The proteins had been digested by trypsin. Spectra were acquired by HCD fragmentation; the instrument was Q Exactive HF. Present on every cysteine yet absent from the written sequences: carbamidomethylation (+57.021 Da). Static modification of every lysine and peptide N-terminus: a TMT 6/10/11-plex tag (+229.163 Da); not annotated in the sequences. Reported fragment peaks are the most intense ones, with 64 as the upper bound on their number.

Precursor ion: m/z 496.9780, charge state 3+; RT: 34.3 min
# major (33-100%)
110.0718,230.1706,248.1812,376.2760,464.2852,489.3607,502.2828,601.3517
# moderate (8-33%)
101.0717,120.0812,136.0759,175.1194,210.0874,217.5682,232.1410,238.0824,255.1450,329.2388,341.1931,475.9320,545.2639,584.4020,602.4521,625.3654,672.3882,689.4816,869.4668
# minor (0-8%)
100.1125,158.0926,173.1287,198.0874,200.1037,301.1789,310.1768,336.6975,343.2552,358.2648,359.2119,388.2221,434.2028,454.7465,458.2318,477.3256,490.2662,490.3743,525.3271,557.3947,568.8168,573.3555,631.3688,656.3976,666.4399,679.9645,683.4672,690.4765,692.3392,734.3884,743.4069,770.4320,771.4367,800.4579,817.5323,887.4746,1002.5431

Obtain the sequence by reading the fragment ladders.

For precursor m/z 496.9780 and charge 3+: neutral mass 1487.912 Da.

y ladder, starting at 19.018 for water plus a proton, read from the C-terminus:
y1 376.2760: +357.2582 = K(+229.16)
y2 489.3607: +113.0847 = L/I
y3 602.4521: +113.0914 = L/I
y4 689.4816: +87.0295 = S
y5 817.5323: +128.0507 = Q
Last y -> MH+ (whole peptide): 671.39 = a gap, left open

b series, N-terminal residue first, counted from a proton (1.007):
b(n) 502.2828: +501.2755 = a gap, left open
b(n) 601.3517: +99.0689 = V
b(n) 672.3882: +71.0365 = A
b(n) 800.4579: +128.0697 = Q
b(n) 887.4746: +87.0167 = S
Between the last b ion and the whole peptide (MH+ - H2O): 583.43 = a gap, left open

What the steps support is [501.2755]VAQSLLK; they leave the rest open. L = Leu or Ile.

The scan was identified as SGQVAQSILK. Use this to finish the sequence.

[TMT6plex]-SGQ accounts for the 501.2755 gap (calc. 501.275).
Its calculated mass is 1487.908 Da, and the precursor gives 1487.912.

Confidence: firm
Explained peaks: y1 (376.28); y2 (489.36); y3 (602.45); y4 (689.48); y5 (817.53); b3 (502.28); b4 (601.35); b5 (672.39); b6 (800.46); b7 (887.47); y1-H2O (358.26); b7-H2O (869.47); a4 (573.36); imm(Q) (101.07); intact tag (230.17)